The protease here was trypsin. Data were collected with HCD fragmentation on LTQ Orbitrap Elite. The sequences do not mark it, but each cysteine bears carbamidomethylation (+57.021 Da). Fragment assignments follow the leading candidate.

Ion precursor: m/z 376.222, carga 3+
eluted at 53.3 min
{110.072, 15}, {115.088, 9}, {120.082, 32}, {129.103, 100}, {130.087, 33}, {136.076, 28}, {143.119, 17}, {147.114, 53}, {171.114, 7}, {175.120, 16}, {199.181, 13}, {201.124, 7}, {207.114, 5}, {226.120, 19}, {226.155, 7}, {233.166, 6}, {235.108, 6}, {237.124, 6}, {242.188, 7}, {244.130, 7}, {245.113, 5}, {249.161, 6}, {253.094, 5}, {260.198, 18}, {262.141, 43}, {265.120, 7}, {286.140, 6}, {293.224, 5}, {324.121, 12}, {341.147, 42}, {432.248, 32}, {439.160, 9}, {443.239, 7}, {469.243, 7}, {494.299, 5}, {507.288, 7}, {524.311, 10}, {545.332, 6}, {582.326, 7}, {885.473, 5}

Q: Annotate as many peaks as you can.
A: {"y1": 147.114, "y2": 262.141, "y4": 432.248, "y5": 545.332, "y8": 885.473, "y8^2": 443.239, "y9^2": 507.288, "b2": 242.188, "b5": 582.326, "y1-H2O": 129.103, "y1-NH3": 130.087, "y2-H2O": 244.130, "y2-NH3": 245.113, "int(DLG)": 286.140, "int(PQD)": 341.147, "int(KPQD)": 469.243}

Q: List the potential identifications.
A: LKPQDLGIDK 0.99

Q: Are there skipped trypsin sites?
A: It has none.